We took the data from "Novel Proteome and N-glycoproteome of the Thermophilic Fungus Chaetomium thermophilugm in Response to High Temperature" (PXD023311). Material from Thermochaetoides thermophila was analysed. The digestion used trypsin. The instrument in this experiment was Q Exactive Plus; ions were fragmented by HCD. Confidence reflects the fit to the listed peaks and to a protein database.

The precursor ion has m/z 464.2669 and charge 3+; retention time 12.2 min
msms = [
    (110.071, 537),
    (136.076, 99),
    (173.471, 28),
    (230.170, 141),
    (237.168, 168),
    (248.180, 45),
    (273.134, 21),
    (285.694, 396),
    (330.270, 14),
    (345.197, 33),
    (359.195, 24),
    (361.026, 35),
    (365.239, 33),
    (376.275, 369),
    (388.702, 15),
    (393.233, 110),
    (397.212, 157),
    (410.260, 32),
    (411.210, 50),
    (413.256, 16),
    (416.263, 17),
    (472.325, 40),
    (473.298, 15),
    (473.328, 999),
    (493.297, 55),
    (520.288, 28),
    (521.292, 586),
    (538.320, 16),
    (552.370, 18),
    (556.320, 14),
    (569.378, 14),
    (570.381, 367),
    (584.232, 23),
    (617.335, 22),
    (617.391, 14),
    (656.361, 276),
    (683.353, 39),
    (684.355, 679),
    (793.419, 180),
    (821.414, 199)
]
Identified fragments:
H immonium: 110.071
Y immonium: 136.076
tag ion: 230.170
y2 2+: 237.168
y3 2+: 285.694
a1: 365.239
y1: 376.275
b1: 393.233
b4 2+: 411.210
y2: 473.328
a2: 493.297
b2: 521.292
y3-H2O: 552.370
y3: 570.381
a3: 656.361
b3: 684.355
a4: 793.419
b4: 821.414
Candidate sequences: {"(tmt)-YQYHPPK(tmt)": 0.99}
Formula: C61[13C]8H101N13[15N]2O15
Mass error: -1.6 ppm
Protein: Mitochondrial ribosomal protein l7-like protein (CTHT_0062090, G0SE17)
Location: 84-90